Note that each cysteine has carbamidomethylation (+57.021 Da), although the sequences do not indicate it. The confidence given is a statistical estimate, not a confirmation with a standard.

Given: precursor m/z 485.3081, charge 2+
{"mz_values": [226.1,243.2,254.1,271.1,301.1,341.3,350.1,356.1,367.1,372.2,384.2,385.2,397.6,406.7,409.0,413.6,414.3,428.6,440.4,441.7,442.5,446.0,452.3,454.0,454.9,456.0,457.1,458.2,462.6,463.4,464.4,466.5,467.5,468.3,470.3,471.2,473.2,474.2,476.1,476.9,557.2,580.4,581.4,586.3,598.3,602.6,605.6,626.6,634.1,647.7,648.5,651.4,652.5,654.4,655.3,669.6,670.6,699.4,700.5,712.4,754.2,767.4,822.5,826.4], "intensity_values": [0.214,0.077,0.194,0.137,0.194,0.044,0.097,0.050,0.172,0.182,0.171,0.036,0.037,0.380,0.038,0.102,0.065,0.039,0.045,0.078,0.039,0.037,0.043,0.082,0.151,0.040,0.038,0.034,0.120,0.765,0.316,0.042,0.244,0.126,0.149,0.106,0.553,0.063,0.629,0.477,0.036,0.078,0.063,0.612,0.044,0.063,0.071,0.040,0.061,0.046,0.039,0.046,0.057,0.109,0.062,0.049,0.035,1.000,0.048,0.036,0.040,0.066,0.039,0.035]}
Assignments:
301.1	y3 +PGK
372.2	y4 +A
473.2	y5 +T
586.3	y6 +L
699.4	y7 +I
350.1	y7(2+)
271.1	b2 +K(carb)V
384.2	b3 +I
598.3	b5 +LT
254.1	b2-NH3
367.1	b3-NH3
580.4	b5-H2O
651.4	b6-H2O
243.2	a2
356.1	a3
476.1	p-H2O(2+)
385.2	b3+i
474.2	y5+i
700.5	y7+i
Possible identities:
1. K(carb)VILTAPGK 85%
Mods: carbamylation on K1
Molecular formula: C44H80N12O12
Precursor mass error: -0.2 ppm
Explained intensity: 48%
Protein's organism: Bacillus subtilis
Residues the ladder does not order: K1-V2, P7-K9

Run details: The material is from Bacillus subtilis subsp. subtilis str. 168. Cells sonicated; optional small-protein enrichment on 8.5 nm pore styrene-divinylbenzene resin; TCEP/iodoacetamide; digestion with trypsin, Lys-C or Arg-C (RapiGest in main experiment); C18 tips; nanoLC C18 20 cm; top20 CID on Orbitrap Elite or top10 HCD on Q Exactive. Recorded for this sample: strain: 168 trp+; material: cells; extract: Lys-C digest; method: LTQ Orbitrap Elite, CID. The protein sample was treated with trypsin for digestion. Fragmentation: CID. Fragment tolerance: 0.5 m/z.